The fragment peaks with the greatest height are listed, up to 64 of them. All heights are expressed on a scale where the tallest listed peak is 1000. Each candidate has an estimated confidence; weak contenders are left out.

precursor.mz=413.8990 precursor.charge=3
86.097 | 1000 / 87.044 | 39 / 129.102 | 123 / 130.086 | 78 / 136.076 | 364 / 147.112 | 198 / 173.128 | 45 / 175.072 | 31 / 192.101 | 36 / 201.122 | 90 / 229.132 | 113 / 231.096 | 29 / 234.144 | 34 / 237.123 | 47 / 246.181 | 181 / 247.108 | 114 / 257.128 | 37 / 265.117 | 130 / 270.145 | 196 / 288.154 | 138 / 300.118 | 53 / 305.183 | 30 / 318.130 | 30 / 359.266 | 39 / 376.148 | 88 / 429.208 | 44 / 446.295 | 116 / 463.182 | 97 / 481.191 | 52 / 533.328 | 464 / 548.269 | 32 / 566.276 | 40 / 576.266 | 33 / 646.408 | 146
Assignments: 86.097: imm L/I | 129.102: y1-H2O | 130.086: y1-NH3 | 136.076: imm Y | 147.112: y1 | 173.128: int. SL-CO | 175.072: int. SS | 201.122: int. SL | 231.096: int. TE | 237.123: a2 | 246.181: y2 | 247.108: b2-H2O | 265.117: b2 | 270.145: int. LSS-H2O | 288.154: int. LSS | 300.118: int. TES-H2O | 318.130: int. TES | 359.266: y3 | 376.148: b3-H2O | 446.295: y4 | 463.182: b4-H2O | 481.191: b4 | 533.328: y5 | 576.266: b5-H2O | 646.408: y6
Match: YTESLLSSLVK 99%
Mods: none
Formula: C56H94N12O19
Mass error: -0.5 ppm
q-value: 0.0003
From protein: N-alpha-acetyltransferase 35, NatC auxiliary subunit (MAK10, Q02197)
Protein positions: 117-127
Species: Saccharomyces cerevisiae

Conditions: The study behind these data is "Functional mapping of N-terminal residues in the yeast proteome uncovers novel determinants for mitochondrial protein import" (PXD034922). The origin of the sample is Saccharomyces cerevisiae. Sample conditions: strain: BY4741; material: cells; genotype: MAK3-protein A tagged; treatment: bait Mak3p (NatC); extract: IgG affinity purification of translating ribosomes (sel-TRAP). Digestion protease: trypsin. Tandem mass spectra were obtained on Q Exactive by means of HCD fragmentation.